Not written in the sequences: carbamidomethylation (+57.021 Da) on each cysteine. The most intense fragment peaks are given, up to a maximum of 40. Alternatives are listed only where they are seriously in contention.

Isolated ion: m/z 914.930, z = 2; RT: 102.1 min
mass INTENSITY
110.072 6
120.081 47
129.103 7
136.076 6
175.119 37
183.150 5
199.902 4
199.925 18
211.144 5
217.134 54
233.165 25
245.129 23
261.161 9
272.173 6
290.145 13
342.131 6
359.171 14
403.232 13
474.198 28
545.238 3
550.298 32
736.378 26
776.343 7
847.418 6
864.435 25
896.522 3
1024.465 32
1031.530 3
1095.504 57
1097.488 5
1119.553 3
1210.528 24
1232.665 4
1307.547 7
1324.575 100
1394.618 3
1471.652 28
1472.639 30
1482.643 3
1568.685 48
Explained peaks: 175.12: y1 | 290.15: y2 | 403.23: y3 | 550.30: y4 | 736.38: y5 | 864.44: y6 | 1024.47: y7 | 1095.50: y8 | 1210.53: y9 | 1324.58: y10 | 1471.65: y11 | 1568.69: y12 | 261.16: b2 | 847.42: y6-NH3 | 1307.55: y10-NH3 | 776.34: y12-NH3++ | 233.17: a2 | 217.13: internal FP-CO | 245.13: internal FP | 359.17: internal PFN | 474.20: internal PFND | 545.24: internal PFNDA | 120.08: imm. F
Interpretation: LFPFNDACQWFIDR
ID confidence: 0.99
Other contenders: none in contention
Modifications: only the fixed ones
Formula: C86H117N21O22S
Monoisotopic mass: 1827.8403 Da
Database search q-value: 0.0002
Protein match: Sarcalumenin isoform X1 (LOC100576703, A0A7M7L6D1)
Organism: Apis mellifera
Order not fixed by the main ion series: L1-F2

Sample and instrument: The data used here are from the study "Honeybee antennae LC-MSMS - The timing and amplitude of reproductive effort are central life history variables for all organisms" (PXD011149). Sample species: Apis mellifera. The sample was digested using trypsin. What were the spectra measured on? Q Exactive.